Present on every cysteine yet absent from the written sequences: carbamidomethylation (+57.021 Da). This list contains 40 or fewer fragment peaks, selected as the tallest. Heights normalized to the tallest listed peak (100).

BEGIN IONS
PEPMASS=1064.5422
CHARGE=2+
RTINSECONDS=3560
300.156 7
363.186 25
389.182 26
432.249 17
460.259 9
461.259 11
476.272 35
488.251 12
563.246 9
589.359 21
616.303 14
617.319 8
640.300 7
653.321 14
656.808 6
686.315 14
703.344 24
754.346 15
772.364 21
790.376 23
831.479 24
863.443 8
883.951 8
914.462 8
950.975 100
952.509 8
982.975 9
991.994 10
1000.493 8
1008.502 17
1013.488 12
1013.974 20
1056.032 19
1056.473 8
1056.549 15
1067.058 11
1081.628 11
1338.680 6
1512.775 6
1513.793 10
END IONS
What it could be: {"INPYQSSPCHIELILSEK": "toss-up", "INPYQSSPCHIEIILSEK": "toss-up"}
I/L variants: identical fragment masses.
Neutral mass: 2127.070 Da
Assigned peaks for the leading candidate:
363.19: y3
389.18: int. PYQ
460.26: a4
476.27: y4
488.25: b4
563.25: int. PYQSS
589.36: y5
616.30: b5
640.30: b11-H2O++
686.32: b6-NH3
703.34: b6
772.36: b7-H2O
790.38: b7
831.48: y7
950.98: y16++
982.98: b17-NH3++
1056.03: prec-NH3++
1081.63: y9
1512.78: y13

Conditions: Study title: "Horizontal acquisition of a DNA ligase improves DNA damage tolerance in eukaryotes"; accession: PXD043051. Sample species: Adineta vaga. Conditions of this sample: material: whole animal soluble protein extract. Proteins were digested with trypsin. The mass spectrometer used for acquisition was timsTOF Pro.